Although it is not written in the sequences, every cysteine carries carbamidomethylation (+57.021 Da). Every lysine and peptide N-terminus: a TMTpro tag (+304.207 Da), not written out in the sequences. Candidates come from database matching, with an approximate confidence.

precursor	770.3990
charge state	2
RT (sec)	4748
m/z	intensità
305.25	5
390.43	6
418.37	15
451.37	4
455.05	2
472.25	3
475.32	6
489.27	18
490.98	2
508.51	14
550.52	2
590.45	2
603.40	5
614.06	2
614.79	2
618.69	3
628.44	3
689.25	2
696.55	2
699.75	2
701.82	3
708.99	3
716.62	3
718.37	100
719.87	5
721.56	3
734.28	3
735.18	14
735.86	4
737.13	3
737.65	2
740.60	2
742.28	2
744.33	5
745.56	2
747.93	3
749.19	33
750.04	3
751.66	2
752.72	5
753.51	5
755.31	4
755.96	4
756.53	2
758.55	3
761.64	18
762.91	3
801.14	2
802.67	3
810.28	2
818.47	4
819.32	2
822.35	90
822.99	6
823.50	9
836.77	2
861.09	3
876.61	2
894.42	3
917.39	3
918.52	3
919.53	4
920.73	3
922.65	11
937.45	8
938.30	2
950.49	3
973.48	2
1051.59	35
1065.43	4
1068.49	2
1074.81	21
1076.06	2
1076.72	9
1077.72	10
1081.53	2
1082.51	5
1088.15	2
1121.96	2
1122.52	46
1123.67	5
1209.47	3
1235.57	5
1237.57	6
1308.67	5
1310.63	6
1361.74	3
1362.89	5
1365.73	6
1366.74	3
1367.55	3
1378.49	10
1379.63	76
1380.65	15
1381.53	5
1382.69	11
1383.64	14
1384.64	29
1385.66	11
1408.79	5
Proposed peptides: {"IGQDGFEWQR": 0.99}
Molecular formula: C63[13C]7H103N17[15N]2O20
Calculated mass: 1538.7802 Da
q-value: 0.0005
Peptide ends: one end was not made by the enzyme
Stretches of unproven order: G5-F6
Interpreted peaks:
  489.27 y3
  822.35 y6
  937.45 y7
  1065.43 y8
  1122.52 y9
  418.37 b1
  475.32 b2
  603.40 b3
  718.37 b4
  922.65 b6
  1051.59 b7
  1237.57 b8
  1365.73 b9
  472.25 y3-NH3
  919.53 y7-H2O
  390.43 a1
  761.64 parent-H2O++
  938.30 y7 isotope
  1123.67 y9 isotope
  1366.74 b9 isotope

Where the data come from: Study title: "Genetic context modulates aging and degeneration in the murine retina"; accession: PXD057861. The sample comes from Mus musculus. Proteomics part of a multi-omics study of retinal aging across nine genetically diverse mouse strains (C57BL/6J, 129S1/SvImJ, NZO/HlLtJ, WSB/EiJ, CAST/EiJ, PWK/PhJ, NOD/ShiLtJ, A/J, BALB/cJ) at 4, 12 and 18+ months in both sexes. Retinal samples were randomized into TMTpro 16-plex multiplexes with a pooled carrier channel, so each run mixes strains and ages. Experimental condition: material: retina; mixed conditions: nine mouse strains at 4, 12 and 18 months, both sexes, plus pooled carrier channel. The digesting enzyme was trypsin. The mass spectrometer used was Orbitrap Eclipse, with CID as the fragmentation method. Fragments were measured at unit resolution, so match them within 0.5 m/z.